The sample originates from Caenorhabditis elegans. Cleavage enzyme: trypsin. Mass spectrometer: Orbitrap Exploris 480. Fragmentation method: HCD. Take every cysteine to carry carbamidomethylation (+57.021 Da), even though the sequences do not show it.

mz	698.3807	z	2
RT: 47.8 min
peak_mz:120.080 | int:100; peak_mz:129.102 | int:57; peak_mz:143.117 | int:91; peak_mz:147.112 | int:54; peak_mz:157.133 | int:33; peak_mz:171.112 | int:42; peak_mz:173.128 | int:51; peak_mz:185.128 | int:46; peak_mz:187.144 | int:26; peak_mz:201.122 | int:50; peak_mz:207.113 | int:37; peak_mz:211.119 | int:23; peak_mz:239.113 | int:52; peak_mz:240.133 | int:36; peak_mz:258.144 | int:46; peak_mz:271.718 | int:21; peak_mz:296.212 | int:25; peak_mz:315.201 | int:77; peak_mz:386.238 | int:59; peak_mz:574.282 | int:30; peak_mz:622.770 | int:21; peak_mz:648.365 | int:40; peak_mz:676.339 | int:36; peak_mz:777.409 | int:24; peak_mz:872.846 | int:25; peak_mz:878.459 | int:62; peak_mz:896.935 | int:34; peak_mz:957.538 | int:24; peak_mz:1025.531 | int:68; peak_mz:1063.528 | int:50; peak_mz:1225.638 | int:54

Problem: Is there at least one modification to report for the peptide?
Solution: None.

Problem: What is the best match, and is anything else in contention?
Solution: AVSLFTEYVAPAK
Estimated probability: 99%

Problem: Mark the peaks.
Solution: 120.080 (imm(F)), 129.102 (y1-18), 143.117 (a2), 147.112 (y1), 171.112 (b2), 201.122 (y2-17), 240.133 (b3-18), 258.144 (b3), 315.201 (y3), 386.238 (y4), 648.365 (y6), 777.409 (y7), 878.459 (y8), 1025.531 (y9), 1225.638 (y11)